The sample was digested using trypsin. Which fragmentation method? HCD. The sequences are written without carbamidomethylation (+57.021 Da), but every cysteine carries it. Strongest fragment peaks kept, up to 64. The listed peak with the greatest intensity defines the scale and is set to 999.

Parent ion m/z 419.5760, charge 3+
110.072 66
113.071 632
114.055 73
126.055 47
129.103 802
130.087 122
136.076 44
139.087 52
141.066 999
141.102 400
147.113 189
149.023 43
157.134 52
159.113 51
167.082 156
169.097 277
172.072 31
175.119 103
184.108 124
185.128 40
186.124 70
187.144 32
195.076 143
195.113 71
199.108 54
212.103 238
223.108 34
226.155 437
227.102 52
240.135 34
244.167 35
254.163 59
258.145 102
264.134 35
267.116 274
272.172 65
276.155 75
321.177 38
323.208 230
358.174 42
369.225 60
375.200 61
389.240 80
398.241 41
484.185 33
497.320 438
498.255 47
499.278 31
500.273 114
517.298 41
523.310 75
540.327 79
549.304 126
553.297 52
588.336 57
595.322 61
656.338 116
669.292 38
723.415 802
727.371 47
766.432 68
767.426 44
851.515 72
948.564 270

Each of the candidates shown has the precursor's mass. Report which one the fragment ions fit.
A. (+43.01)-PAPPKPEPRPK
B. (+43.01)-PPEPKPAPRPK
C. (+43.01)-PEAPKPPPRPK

A
Matched b and y fragment ions: 9 for A, 4 for B and 4 for C.

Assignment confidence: 0.99
Peak identities: 141.066 = b1, 723.415 = y6, 129.103 = y1-H2O, 113.071 = a1, 497.320 = y4, 226.155 = y2-H2O, 141.102 = int(AP-CO), 169.097 = int(AP), 948.564 = y8, 212.103 = b2, 323.208 = int(PPK), 147.113 = y1, 549.304 = int(PPKPE), 184.108 = a2, 130.087 = y1-NH3, 523.310 = y9(2+), 851.515 = y7, 195.113 = int(PP), 254.163 = int(PR), 199.108 = int(PE-CO), 227.102 = int(PE), 244.167 = y2